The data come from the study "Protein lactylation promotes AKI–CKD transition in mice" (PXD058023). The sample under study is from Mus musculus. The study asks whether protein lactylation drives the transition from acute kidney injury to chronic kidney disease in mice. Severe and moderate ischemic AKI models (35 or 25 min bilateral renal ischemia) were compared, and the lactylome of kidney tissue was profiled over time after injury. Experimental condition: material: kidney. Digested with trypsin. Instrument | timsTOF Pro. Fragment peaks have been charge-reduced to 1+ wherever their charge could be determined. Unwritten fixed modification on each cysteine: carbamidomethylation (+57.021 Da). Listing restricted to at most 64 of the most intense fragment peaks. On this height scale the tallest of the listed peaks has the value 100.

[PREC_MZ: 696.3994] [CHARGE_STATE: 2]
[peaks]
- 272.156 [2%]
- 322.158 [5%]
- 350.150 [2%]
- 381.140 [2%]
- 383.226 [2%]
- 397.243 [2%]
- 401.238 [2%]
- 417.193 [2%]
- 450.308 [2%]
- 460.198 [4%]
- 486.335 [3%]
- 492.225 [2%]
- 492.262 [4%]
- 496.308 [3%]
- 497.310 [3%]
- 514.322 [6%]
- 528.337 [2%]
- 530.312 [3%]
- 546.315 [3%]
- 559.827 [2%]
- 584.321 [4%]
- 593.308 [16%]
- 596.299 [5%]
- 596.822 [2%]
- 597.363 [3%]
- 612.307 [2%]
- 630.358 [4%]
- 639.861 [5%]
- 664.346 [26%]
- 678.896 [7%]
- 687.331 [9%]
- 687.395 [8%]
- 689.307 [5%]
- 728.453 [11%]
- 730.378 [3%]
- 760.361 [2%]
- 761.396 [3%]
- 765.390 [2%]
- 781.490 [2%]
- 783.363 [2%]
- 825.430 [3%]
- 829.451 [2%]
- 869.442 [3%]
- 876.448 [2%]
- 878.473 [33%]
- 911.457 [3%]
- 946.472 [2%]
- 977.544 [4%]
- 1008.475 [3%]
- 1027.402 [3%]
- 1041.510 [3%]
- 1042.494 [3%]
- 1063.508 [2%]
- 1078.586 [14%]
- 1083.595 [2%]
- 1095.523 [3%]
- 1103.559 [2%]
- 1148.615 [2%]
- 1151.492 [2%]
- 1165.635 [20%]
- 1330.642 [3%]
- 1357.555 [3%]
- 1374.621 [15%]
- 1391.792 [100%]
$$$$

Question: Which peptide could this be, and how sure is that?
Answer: ILSTVK[hydroxyisobutyryl]ATM[Oxidation]LGR
Chance of being right: 90%

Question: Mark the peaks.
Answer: 397.24 is b4-H2O, 401.24 is int. LSTV, 492.26 is y4, 496.31 is b5-H2O, 514.32 is b5, 593.31 is y5, 639.86 is y11++, 664.35 is y6, 687.40 is precursor-H2O++, 728.45 is b6, 781.49 is b7-H2O, 878.47 is y7, 977.54 is y8, 1078.59 is y9, 1148.62 is y10-NH3, 1165.64 is y10, 1391.79 is precursor

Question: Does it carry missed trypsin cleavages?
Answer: Zero missed sites.

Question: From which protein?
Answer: Vinculin (Vcl, Q64727), residues 997 to 1008.